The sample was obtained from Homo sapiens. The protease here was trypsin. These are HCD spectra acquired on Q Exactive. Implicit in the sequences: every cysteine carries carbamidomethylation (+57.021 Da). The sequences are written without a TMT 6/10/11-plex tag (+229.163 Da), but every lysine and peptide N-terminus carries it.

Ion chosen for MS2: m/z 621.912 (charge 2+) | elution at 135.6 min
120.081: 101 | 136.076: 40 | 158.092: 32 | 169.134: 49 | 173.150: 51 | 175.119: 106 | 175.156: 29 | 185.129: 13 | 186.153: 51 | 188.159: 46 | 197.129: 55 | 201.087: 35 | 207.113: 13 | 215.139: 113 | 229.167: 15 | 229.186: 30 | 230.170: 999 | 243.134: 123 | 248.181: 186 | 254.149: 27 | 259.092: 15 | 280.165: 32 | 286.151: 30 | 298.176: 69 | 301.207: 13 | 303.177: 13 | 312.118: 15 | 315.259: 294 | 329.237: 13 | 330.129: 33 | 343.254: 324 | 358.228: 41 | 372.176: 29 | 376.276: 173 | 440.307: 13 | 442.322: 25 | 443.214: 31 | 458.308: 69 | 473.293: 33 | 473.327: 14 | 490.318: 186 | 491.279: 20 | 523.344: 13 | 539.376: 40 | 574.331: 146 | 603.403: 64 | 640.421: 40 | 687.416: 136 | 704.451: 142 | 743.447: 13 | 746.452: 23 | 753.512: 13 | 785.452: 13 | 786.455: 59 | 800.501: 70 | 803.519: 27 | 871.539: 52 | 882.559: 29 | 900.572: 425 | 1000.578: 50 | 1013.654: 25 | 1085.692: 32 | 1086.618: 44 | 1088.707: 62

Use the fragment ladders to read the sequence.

The precursor m/z of 621.912 at charge 2+ translates to a neutral mass of 1241.809 Da.

The y series is read from the C-terminus and starts from water plus a proton (19.018):
y1 376.276: +357.258 = K(+229.16)
y2 490.318: +114.042 = N
y3 603.403: +113.085 = L/I
y4 704.451: +101.048 = T
y5 803.519: +99.068 = V
y6 900.572: +97.053 = P
The gap from the last y ion to the whole peptide (MH+) is 342.24, which corresponds to L/I with the terminal +229.16

The b series is read from the N-terminus and starts from a proton (1.007):
b1 343.254: +342.247 = L/I with the terminal +229.16
b2 440.307: +97.053 = P
b3 539.376: +99.069 = V
b4 640.421: +101.045 = T
b5 753.512: +113.091 = L/I
Step from the last b ion to MH+ less water: 471.29 = a gap that could be K(+229.16) + N

For the matched peptide, LPVTINK, the calculated mass is 1241.811 Da. Note that the steps do not separate L from I.

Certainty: 99%
Explained peaks:
m/z 376.276: y1
m/z 490.318: y2
m/z 603.403: y3
m/z 704.451: y4
m/z 803.519: y5
m/z 900.572: y6
m/z 343.254: b1
m/z 440.307: b2
m/z 539.376: b3
m/z 640.421: b4
m/z 753.512: b5
m/z 473.293: y2-NH3
m/z 882.559: y6-H2O
m/z 315.259: a1
m/z 280.165: PVT-H2O internal
m/z 298.176: PVT internal
m/z 230.170: cleaved tag